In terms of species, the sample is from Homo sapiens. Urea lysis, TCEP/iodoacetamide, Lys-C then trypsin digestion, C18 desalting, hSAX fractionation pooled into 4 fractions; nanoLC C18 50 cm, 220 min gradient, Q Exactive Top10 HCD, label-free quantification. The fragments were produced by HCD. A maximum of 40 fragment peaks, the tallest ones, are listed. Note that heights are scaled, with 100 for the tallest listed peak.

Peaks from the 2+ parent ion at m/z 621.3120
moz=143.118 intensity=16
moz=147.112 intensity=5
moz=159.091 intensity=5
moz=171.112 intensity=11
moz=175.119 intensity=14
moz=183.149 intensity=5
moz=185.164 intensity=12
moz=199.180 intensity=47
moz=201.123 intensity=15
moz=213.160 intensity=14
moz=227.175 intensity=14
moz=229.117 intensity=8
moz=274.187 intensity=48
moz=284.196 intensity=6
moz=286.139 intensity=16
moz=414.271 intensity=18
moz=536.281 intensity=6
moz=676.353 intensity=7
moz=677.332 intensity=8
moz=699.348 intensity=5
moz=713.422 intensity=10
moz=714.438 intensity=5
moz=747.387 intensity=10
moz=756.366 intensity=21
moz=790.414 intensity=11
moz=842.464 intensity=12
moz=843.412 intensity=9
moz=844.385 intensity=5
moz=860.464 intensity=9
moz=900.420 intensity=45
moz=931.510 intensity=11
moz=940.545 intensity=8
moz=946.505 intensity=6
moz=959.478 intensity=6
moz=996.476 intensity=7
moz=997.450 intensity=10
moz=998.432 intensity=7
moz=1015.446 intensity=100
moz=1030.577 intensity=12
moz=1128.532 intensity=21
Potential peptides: {"ILDGSGYFDVR": "very strong"}
Chemical formula: C56H84N14O18
Monoisotopic mass: 1240.6088 Da
Precursor error: +0.5 ppm
Matched intensity: 60%
Cleavages seen: 8 of 10
Protein: Acireductone dioxygenase (ADI1, Q9BV57)
Observed mass: 1240.609 Da
Peak identities: [(1015.446, "y9"), (274.187, "y2"), (199.180, "a2"), (900.420, "y8"), (1128.532, "y10"), (756.366, "y6"), (286.139, "int. LDG"), (201.123, "int. LD-CO"), (227.175, "b2"), (175.119, "y1"), (229.117, "int. LD"), (536.281, "y4"), (699.348, "y5")]